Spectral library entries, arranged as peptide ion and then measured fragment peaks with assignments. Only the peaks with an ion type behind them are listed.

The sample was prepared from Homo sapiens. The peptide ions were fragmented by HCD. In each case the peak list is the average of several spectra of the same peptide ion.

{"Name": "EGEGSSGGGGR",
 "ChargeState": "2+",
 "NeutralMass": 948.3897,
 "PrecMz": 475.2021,
 "mz": [84.045, 102.055, 117.066, 145.061, 147.076, 157.061, 158.093, 159.076, 169.061, 175.071, 175.119, 187.071, 229.094, 232.141, 236.617, 244.093, 245.621, 280.133, 289.163, 298.103, 308.644, 316.113, 329.153, 346.185, 355.122, 386.179, 403.205, 442.156, 472.228, 490.237, 577.269, 616.279, 617.269, 634.291, 763.326, 820.354],
 "intensity": [50, 100, 9, 14, 7, 10, 14, 18, 52, 5, 25, 74, 4, 5, 8, 10, 4, 4, 11, 32, 12, 8, 4, 30, 8, 4, 74, 5, 6, 98, 36, 8, 5, 64, 7, 6],
 "annotation": ["imm(E-H2O)", "a1", "int GS-CO", "int GS", "int SS-CO", "int SS-H2O", "y1-NH3", "a2", "b2-H2O", "int SS", "y1", "b2", "int GGGG", "y2", "y6-H2O++", "int GEG", "y6++", "y7-H2O++", "y3", "b3-H2O", "y8-H2O++", "b3", "y4-NH3", "y4", "b4-H2O", "y5-NH3", "y5", "b5-H2O", "y6-H2O", "y6", "y7", "y8-H2O", "y8-NH3", "y8", "y9", "y10"]}
Confidence: 99%

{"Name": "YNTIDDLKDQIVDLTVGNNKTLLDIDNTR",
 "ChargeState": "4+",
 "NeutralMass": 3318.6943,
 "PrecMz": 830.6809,
 "mz": [229.119, 244.093, 250.119, 261.087, 278.113, 312.156, 330.167, 344.145, 357.178, 361.150, 379.161, 380.159, 390.210, 445.193, 474.236, 485.272, 505.235, 603.786, 618.320, 728.871, 733.347, 737.385, 786.920, 828.419, 828.935, 837.444, 846.432, 885.472, 893.981, 894.483, 941.508, 942.989, 943.492, 951.500, 959.514, 981.181, 992.523, 1001.033, 1014.871, 1015.200, 1057.576, 1060.559, 1121.599, 1179.121, 1188.649, 1206.561, 1319.641, 1456.734, 1473.757],
 "intensity": [8, 15, 11, 32, 92, 15, 10, 9, 7, 32, 41, 11, 48, 6, 5, 10, 32, 4, 79, 6, 80, 55, 44, 13, 4, 55, 69, 4, 29, 36, 4, 12, 27, 63, 62, 7, 10, 44, 11, 30, 7, 100, 5, 16, 15, 29, 8, 7, 29],
 "annotation": ["int ID", "int DQ", "a2", "b2-NH3", "b2", "int TID-H2O", "int TID", "int IDD", "int DQI", "b3-H2O", "b3", "b3 isotope", "y3", "int TIDD", "b4-H2O", "int LKDQ", "y4", "b10++", "y5", "y13-NH3++", "y6", "y13++", "y14++", "y7-H2O", "y15-NH3++", "y15++", "y7", "y16-NH3++", "y16++", "y16++ isotope", "y8-H2O", "y17-NH3++", "y25+++", "y17++", "y8", "y26+++", "y18-NH3++", "y18++", "y27+++", "y27+++ isotope", "y19++", "y9", "y20++", "y21++", "y10", "b10", "b11", "y13-NH3", "y13"]}
Confidence: 99%

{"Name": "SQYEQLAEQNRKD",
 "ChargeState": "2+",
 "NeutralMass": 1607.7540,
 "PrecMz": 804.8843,
 "mz": [101.071, 136.075, 198.087, 199.071, 216.097, 258.108, 265.118, 293.112, 379.160, 421.170, 490.192, 491.175, 508.202, 532.282, 534.255, 542.773, 618.252, 636.260, 660.341, 688.824, 697.337, 721.350, 731.334, 749.344, 752.857, 789.382, 795.878, 796.374, 802.368, 820.380, 860.420, 973.503, 1084.533, 1101.562, 1230.604, 1393.669],
 "intensity": [12, 38, 6, 9, 100, 7, 6, 17, 34, 30, 5, 5, 19, 20, 4, 5, 6, 15, 41, 6, 32, 5, 8, 23, 17, 53, 16, 26, 10, 8, 99, 44, 6, 27, 18, 9],
 "annotation": ["imm(Q)", "imm(Y)", "b2-H2O", "b2-NH3", "b2", "int EQ", "int YE-CO", "int YE", "b3", "int QYE", "b4-H2O", "b4-NH3", "b4", "y4", "int YEQL", "y9-NH3++", "b5-H2O", "b5", "y5", "y11-NH3++", "y11++", "a6", "b6-H2O", "b6", "y12-NH3++", "y6", "p-H2O++", "p-NH3++", "b7-H2O", "b7", "y7", "y8", "y9-NH3", "y9", "y10", "y11"]}
Confidence: 99%